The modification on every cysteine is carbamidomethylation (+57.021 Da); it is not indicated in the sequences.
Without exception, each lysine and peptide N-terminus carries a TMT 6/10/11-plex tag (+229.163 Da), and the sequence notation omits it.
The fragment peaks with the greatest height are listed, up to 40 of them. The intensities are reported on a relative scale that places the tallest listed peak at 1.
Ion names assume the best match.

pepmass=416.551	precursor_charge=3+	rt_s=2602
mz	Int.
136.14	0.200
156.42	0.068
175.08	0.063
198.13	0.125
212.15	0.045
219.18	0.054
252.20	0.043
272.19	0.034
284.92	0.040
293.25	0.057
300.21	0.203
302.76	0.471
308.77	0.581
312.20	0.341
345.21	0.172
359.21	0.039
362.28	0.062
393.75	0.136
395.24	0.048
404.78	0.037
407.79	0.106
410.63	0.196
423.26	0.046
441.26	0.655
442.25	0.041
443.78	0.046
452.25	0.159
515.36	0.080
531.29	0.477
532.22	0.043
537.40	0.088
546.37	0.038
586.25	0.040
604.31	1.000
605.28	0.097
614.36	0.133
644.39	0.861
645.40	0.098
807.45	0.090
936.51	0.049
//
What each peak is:
* 136.14 = imm Y
* 175.08 = y1
* 302.76 = y4++
* 312.20 = y2
* 345.21 = b1
* 359.21 = y5++
* 395.24 = b4-H2O++
* 410.63 = p-H2O+++
* 423.26 = y3-H2O
* 441.26 = y3
* 442.25 = y3 isotope
* 452.25 = y6++
* 531.29 = b2
* 532.22 = b2 isotope
* 537.40 = b6++
* 586.25 = y4-H2O
* 604.31 = y4
* 605.28 = y4 isotope
* 644.39 = b3
* 645.40 = b3 isotope
* 807.45 = b4
* 936.51 = b5
Sequences that fit: {"DWLYEHR": "99%"}
Mods: only the fixed ones
Elemental formula: C55[13C]4H83N14[15N]O15
Theoretical neutral mass: 1246.6298 Da
Cleavages seen: 6 of 6
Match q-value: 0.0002
Residues whose order the peaks leave open: none

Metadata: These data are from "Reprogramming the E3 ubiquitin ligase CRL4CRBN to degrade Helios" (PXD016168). The sample comes from Homo sapiens. Sample details: run type: fraction series; strain: Jurkat; material: cells; health: T-cell acute lymphoblastic leukemia cell line; time: 4 hours; tmt channels: vehicle (DMSO) x3, ALV1 1 µM, ALV2 1 µM; fraction: 16. The protease here was trypsin. Instrument used: Orbitrap Fusion Lumos. Fragmentation used: CID. Fragment tolerance: 0.5 m/z.